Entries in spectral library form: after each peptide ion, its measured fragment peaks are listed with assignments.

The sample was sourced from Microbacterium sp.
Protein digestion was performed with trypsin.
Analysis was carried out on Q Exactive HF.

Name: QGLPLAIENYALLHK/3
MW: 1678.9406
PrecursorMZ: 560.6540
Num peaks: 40
120.081 29
129.102 59 y1-H2O
130.086 12 y1-NH3
136.076 100 imm. Y
143.082 31
143.118 22
147.113 23 y1
156.077 9
157.134 30 int. LA-CO
158.092 11 a2
173.128 28
175.119 31
183.112 9
183.149 86 int. LP-CO
185.129 22 int. LA
186.087 28 b2
199.180 51 int. LL-CO
201.123 12
211.144 45 int. LP
212.897 10
227.176 26 int. LL
251.151 12 int. LH
266.161 27 y2-H2O
281.160 19 b3-H2O
282.148 10 b3-NH3
282.181 43 int. PLA
284.171 62 y2
299.171 26 b3
397.255 12 y3
510.338 12 y4
562.333 36 b6-H2O
581.376 34 y5
692.370 11
693.379 26
744.436 9 y6
792.444 11
858.479 20 y7
893.490 46
987.526 32 y8
1171.639 12 y10
Match probability: 0.99

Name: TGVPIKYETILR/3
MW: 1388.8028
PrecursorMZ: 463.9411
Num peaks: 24
129.102 100
131.081 23 a2
136.076 10 imm. Y
159.076 76 b2
175.119 19 y1
183.149 100 int. PI-CO
211.144 30 int. PI
213.123 12
214.469 3
240.134 2 b3-H2O
242.185 5 int. IK
258.144 12 b3
271.177 3 y2-NH3
288.201 13 y2
293.115 3
339.239 8 int. PIK
401.284 4 y3
494.010 2
502.336 15 y4
631.374 23 y5
794.439 58 y6
905.518 3 y7-NH3
922.533 56 y7
1035.619 11 y8
Match probability: 0.99

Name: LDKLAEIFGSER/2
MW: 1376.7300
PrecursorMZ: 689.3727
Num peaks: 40
101.071 2
102.056 2 imm. E
110.072 7
120.081 6 imm. F
129.102 100
136.076 2
141.066 2
157.133 2
175.119 19 y1
183.113 4
197.164 2
201.123 4 a2
224.177 3
226.119 17
229.118 5 b2
244.129 15 int. DK
246.145 2
314.172 3 int. LAE
339.203 8 b3-H2O
357.212 13 b3
385.207 4
428.251 4 int. DKLA
431.188 1 y4-NH3
442.305 1 a4
448.215 13 y4
452.287 14 b4-H2O
470.297 22 b4
541.335 5 b5
575.321 2 y10++
578.260 4 y5-NH3
595.283 21 y5
670.376 2 b6
708.368 21 y6
783.455 1 b7
837.410 33 y7
890.425 1
908.448 88 y8
1021.532 47 y9
1149.624 4 y10
1264.637 2
Match probability: 0.99

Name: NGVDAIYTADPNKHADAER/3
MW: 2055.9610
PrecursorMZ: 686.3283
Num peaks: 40
144.077 36 a2
157.098 4 int. GV
157.134 5
172.072 100 b2
175.119 26 y1
187.072 14 int. DA
212.103 27 int. PN
226.119 16
237.124 6 int. YT-CO
243.146 11 a3
249.159 9
253.128 5 b3-H2O
254.113 22 b3-NH3
265.118 10 int. YT
271.140 67 b3
272.124 4 int. GVD
286.139 4 int. VDA
297.156 4
300.154 19 int. DAI
340.198 14 int. PNK
352.114 12
358.134 4
369.141 14 b4-NH3
375.199 43 y3
386.167 10 b4
394.171 4
412.182 11
440.178 18 b5-NH3
451.183 13 int. YTAD
457.204 13 b5
490.225 5 y4
519.260 4 y9++
561.267 21 y5
698.323 32 y6
826.422 5 y7
1037.511 76 y9
1152.535 13 y10
1223.575 14 y11
1324.624 16 y12
1487.693 4 y13
Match probability: 0.99